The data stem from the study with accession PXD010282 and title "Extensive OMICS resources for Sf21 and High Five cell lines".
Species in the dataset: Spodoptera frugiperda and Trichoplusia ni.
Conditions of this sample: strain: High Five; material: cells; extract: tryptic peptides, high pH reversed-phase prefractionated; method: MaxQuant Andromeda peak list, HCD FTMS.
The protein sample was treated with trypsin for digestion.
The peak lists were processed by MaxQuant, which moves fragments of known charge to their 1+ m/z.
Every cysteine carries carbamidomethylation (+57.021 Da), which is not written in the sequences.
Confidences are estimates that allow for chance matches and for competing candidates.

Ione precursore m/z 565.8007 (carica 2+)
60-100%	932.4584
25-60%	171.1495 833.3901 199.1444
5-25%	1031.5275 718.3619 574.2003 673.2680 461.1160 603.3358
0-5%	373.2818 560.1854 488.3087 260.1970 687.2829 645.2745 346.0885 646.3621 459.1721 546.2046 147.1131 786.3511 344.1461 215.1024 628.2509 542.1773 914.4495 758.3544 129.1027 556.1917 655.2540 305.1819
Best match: VVVDDDDLLK (0.99)
Calculated monoisotopic mass: 1129.5867 Da; Protein match: Carboxylic ester hydrolase (LOC113497045, A0A7E5VVH3); Protein's organism: Trichoplusia ni; Neutral mass: 1129.587 Da
Assignments:
129.1027: y1-H2O
147.1131: y1
171.1495: a2
199.1444: b2
215.1024: int VD
260.1970: y2
344.1461: int DDL
346.0885: int DDD
373.2818: y3
459.1721: int DDDL
461.1160: int DDDD
488.3087: y4
603.3358: y5
718.3619: y6
833.3901: y7
914.4495: y8-H2O
932.4584: y8
1031.5275: y9